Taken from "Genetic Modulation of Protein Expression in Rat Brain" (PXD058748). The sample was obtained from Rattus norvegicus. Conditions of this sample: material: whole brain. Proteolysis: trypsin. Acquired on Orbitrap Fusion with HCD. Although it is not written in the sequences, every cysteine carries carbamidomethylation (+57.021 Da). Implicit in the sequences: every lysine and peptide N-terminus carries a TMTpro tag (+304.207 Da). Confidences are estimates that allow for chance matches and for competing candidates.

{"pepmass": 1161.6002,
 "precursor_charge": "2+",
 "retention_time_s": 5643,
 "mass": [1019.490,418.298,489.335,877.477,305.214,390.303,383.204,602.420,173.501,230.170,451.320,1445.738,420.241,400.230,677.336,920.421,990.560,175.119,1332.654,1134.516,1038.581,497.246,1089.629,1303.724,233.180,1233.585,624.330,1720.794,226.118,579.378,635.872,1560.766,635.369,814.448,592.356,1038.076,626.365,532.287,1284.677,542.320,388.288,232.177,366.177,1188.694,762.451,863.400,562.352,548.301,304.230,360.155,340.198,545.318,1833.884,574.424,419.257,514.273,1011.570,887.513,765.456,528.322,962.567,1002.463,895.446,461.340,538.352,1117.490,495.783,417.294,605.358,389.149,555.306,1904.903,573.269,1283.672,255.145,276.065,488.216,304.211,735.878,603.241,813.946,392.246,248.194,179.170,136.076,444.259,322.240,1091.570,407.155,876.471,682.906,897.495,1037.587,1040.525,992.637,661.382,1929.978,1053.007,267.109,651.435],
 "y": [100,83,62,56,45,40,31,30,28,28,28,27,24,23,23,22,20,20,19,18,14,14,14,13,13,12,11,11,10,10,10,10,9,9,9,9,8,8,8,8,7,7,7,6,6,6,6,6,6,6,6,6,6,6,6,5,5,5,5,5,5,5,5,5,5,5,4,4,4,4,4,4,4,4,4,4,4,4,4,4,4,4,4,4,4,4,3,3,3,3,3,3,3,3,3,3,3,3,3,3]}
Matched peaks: y1 (175.119); y3 (400.230); y4 (514.273); y5 (677.336); y7 (863.400); y8 (920.421); y9 (1019.490); y10 (1134.516); y11 (1233.585); y12 (1332.654); y13 (1445.738); y14 (1560.766); y15 (1720.794); y16 (1833.884); y17 (1904.903); b1 (418.298); b2 (489.335); b3 (602.420); b4 (762.451); b5 (877.477); b6 (990.560); b7 (1089.629); b8 (1188.694); b9 (1303.724); y3-NH3 (383.204); y4-NH3 (497.246); y9-NH3 (1002.463); y10-NH3 (1117.490); a1 (390.303); a2 (461.340); a3 (574.424); a6 (962.567); int. PQ (226.118); int. CD (276.065); int. LCD (389.149); int. EYN (407.155); int. CDIV (488.216); imm Y (136.076); cleaved tag (305.214)
Candidate peptides:
1) LALCDIVVDVGGEYNPQR, probable
Mods: only the fixed ones; Elemental formula: C95[13C]7H165N25[15N]2O32S; Monoisotopic mass: 2321.2010 Da; Mass error: -6.5 ppm; Intensity explained: 65%; Cleavages seen: 15 of 17; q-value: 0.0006; Measured neutral mass: 2321.186 Da; Residues the ladder does not order: G12-E13, P16-Q17